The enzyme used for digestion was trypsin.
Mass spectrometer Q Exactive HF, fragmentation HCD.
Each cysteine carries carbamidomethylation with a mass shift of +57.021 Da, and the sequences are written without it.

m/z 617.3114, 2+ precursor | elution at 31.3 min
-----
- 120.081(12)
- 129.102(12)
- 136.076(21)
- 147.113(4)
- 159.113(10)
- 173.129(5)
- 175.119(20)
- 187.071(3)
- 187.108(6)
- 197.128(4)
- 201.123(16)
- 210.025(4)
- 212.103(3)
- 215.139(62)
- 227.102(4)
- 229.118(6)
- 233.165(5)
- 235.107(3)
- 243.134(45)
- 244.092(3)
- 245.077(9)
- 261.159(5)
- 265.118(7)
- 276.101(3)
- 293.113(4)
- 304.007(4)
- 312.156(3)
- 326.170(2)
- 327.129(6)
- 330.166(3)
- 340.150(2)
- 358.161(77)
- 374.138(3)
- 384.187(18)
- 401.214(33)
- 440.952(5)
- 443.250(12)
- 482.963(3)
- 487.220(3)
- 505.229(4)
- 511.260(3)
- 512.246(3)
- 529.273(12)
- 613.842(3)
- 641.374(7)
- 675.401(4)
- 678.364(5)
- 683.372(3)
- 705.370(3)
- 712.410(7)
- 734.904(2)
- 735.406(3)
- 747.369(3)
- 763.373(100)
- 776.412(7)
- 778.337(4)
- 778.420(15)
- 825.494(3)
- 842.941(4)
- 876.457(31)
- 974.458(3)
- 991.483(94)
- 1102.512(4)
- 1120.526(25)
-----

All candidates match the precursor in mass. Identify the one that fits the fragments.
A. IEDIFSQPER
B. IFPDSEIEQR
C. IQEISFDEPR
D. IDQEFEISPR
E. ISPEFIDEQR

The answer is A. b and y ions matched to peaks: 9 for A, 3 for B, 3 for C, 3 for D and 3 for E.

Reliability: confident, 99%
Fragment assignments:
* 175.119 = y1
* 401.214 = y3
* 529.273 = y4
* 763.373 = y6
* 876.457 = y7
* 991.483 = y8
* 1120.526 = y9
* 243.134 = b2
* 358.161 = b3
* 384.187 = y3-NH3
* 511.260 = y4-H2O
* 512.246 = y4-NH3
* 974.458 = y8-NH3
* 1102.512 = y9-H2O
* 340.150 = b3-H2O
* 215.139 = a2
* 330.166 = a3
* 201.123 = int DI-CO
* 227.102 = int PE
* 229.118 = int DI
* 233.165 = int IF-CO
* 235.107 = int FS
* 245.077 = int ED
* 261.159 = int IF
* 505.229 = int EDIF
* 120.081 = imm. F